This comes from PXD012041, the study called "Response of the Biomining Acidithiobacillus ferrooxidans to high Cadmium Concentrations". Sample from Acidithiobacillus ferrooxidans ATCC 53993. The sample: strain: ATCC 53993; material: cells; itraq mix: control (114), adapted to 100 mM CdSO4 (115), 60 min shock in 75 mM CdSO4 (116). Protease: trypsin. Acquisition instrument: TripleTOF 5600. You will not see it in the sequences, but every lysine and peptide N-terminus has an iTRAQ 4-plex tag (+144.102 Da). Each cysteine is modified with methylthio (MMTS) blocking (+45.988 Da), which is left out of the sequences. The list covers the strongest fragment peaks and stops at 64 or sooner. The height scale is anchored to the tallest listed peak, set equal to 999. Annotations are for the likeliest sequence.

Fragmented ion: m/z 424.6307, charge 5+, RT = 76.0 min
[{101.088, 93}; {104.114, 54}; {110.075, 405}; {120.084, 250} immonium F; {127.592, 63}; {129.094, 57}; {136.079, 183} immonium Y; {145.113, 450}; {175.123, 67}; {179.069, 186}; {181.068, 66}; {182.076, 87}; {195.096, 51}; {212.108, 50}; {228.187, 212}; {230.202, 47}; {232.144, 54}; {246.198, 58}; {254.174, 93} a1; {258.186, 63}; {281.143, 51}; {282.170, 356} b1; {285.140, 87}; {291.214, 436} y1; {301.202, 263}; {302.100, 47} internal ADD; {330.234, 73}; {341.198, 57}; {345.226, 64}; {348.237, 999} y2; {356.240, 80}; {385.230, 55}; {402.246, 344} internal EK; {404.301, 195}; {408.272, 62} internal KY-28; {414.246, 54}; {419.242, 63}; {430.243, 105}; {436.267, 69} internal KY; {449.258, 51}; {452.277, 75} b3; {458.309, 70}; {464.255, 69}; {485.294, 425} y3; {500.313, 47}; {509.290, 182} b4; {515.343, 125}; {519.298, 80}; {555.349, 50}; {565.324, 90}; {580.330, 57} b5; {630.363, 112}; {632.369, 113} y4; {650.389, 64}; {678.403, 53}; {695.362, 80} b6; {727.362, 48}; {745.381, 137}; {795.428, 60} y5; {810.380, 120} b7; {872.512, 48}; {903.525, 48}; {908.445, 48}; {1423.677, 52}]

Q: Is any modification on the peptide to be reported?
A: No, none.

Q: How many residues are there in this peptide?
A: Residues: 15.

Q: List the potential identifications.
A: HIGGADDLEKYFHGK
Match probability: 99%

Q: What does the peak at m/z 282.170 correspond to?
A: m/z 282.170, ion b1, the first residue (H), charge 1+.

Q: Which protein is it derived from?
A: Glutathione peroxidase (DN052_06380, A0A2W1KJH8), residues 233 to 247.

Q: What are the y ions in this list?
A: y1, y2, y3, y4 and y5.